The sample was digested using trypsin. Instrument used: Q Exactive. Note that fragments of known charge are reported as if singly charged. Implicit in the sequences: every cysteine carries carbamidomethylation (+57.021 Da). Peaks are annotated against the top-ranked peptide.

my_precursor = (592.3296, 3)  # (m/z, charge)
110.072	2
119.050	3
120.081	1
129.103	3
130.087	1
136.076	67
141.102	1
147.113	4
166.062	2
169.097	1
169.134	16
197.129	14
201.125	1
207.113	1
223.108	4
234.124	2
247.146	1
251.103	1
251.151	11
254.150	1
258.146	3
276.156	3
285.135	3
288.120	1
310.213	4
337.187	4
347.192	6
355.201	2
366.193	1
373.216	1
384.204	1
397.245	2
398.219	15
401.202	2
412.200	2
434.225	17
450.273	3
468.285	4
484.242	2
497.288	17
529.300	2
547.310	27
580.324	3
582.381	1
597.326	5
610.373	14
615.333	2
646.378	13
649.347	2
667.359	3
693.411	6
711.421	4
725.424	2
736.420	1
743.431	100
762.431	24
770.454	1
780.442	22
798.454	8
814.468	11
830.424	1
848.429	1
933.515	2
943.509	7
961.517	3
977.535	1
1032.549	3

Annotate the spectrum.
110.072 -> Imm-H; 120.081 -> Imm-F; 129.103 -> y1-H2O; 130.087 -> y1-NH3; 136.076 -> Imm-Y; 141.102 -> internal AP-CO; 147.113 -> y1; 169.097 -> internal AP; 169.134 -> internal PV-CO; 197.129 -> internal PV; 201.125 -> internal IS; 223.108 -> internal SY-CO; 247.146 -> internal FV; 251.103 -> internal SY; 251.151 -> b2; 258.146 -> y2-H2O; 276.156 -> y2; 285.135 -> internal HF; 288.120 -> internal SAE; 310.213 -> internal PVI; 347.192 -> y3; 384.204 -> internal HFV; 397.245 -> internal PVIS; 398.219 -> b3; 401.202 -> internal ISAE; 434.225 -> y4; 468.285 -> internal PVISA; 497.288 -> b4; 529.300 -> y5-H2O; 547.310 -> y5; 582.381 -> a5; 597.326 -> internal PVISAE; 610.373 -> b5; 646.378 -> y6; 693.411 -> b6-H2O; 711.421 -> b6; 725.424 -> y7-H2O; 743.431 -> y7; 770.454 -> a7; 780.442 -> b7-H2O; 798.454 -> b7; 814.468 -> y8; 933.515 -> a8; 943.509 -> b8-H2O; 961.517 -> b8; 977.535 -> y9; 1032.549 -> b9

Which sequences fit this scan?
IHFVLTSYAPVISAEK
Estimated confidence: 99%